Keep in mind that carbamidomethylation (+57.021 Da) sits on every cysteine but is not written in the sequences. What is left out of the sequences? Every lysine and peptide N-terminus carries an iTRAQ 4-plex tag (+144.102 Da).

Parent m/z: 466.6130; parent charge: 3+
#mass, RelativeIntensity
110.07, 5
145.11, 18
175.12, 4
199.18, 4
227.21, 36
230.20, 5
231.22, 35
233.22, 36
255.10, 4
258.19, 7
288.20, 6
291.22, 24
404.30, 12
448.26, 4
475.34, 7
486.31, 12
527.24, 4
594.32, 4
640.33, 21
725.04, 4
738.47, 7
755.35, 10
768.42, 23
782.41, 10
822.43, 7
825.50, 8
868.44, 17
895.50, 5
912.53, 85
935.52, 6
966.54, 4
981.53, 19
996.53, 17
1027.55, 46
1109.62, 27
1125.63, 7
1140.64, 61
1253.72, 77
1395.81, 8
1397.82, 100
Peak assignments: none
Suggested sequence: no confident match

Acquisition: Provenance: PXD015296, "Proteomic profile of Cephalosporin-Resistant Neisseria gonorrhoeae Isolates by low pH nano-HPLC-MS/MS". The sample comes from Neisseria gonorrhoeae. The sample: material: cells; medium: GC agar; time: 20 h growth; extract: whole-cell lysate, tryptic peptides; itraq channels: reference strain ATCC 49226 (114) and three cephalosporin-resistant clinical isolates (115, 116, 117). Proteins were proteolysed with trypsin. Measured on Q Exactive.